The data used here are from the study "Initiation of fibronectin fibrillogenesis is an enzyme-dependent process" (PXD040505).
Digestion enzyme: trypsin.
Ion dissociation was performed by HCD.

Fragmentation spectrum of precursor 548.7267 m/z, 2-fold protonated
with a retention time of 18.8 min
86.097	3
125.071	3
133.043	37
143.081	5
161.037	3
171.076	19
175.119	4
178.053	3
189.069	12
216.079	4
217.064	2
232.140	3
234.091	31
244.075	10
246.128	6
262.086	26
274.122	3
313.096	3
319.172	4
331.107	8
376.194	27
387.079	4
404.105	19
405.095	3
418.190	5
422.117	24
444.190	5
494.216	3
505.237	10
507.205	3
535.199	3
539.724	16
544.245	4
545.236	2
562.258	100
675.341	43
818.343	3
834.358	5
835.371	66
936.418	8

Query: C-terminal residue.
It is arginine (R).

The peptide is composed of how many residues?
It contains 10 residues.

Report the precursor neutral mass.
(m/z − 1.00728) × 2 = 1095.439 Da.

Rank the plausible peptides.
* C[+57.0215]TC[+57.0215]LGEGSGR, probability 99%

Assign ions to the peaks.
175.12 is y1 | 232.14 is y2 | 319.17 is y3 | 376.19 is y4 | 505.24 is y5 | 562.26 is y6 | 675.34 is y7 | 835.37 is y8 | 418.19 is y8^2 | 936.42 is y9 | 262.09 is b2 | 422.12 is b3 | 535.20 is b4 | 544.25 is y6-H2O | 545.24 is y6-NH3 | 818.34 is y8-NH3 | 244.08 is b2-H2O | 404.11 is b3-H2O | 133.04 is a1 | 234.09 is a2 | 507.21 is a4 | 539.72 is prec-H2O^2 | 246.13 is int(C[+57.0215]L-CO) | 274.12 is int(C[+57.0215]L) | 86.10 is imm. L/I

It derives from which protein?
Fibronectin (FN1, P02751), residues 213 to 222.

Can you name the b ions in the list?
b2, b3 and b4.

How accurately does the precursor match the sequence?
The calculated m/z is 548.7291, so the error is -4.4 ppm.